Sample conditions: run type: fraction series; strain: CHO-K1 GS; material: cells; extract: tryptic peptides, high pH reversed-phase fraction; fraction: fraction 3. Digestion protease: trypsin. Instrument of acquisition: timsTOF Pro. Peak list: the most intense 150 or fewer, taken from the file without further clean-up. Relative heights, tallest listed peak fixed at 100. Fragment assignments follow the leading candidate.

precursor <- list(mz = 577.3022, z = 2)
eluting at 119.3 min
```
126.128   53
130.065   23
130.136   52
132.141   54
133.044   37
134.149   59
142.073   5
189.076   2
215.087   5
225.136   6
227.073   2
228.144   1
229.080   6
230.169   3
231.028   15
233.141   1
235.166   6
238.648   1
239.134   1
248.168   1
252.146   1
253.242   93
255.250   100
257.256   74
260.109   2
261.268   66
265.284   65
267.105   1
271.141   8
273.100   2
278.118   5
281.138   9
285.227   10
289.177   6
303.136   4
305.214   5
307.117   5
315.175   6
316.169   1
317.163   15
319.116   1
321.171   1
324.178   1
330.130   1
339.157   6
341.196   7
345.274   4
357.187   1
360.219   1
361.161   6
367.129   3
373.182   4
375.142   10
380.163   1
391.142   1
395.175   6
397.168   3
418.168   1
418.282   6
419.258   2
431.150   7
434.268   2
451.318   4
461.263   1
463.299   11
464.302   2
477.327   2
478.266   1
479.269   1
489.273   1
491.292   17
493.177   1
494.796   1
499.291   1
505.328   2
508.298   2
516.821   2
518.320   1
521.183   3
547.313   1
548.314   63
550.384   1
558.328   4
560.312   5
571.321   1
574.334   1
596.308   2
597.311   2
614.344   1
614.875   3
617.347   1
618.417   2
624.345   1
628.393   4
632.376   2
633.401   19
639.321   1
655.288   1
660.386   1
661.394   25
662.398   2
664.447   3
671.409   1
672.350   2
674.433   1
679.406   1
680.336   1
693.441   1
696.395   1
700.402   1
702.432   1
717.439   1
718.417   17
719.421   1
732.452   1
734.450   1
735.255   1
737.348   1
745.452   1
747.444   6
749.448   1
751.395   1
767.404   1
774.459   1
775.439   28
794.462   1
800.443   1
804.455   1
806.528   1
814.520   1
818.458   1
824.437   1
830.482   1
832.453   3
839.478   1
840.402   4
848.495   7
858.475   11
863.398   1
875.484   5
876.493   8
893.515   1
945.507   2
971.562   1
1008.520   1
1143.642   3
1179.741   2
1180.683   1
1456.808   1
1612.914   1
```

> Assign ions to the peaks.
278.118 (y2 +C[Carbamidomethyl]V), 491.292 (b1 +[TMTpro]-W), 548.314 (b2 +G), 661.394 (b3 +L), 718.417 (b4 +G), 775.439 (b5 +G), 876.493 (b6 +T), 700.402 (b4-18), 858.475 (b6-18), 463.299 (a1), 633.401 (a3), 747.444 (a5), 848.495 (a6), 133.044 (immonium C(cam)), 305.214 (cleaved tag), 126.128 (tag reporter), 130.136 (tag reporter), 132.141 (tag reporter), 134.149 (tag reporter), 464.302 (a1 iso1), 662.398 (b3 iso1), 719.421 (b4 iso1)

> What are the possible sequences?
- [TMTpro]-WGLGGTC[Carbamidomethyl]V [secure]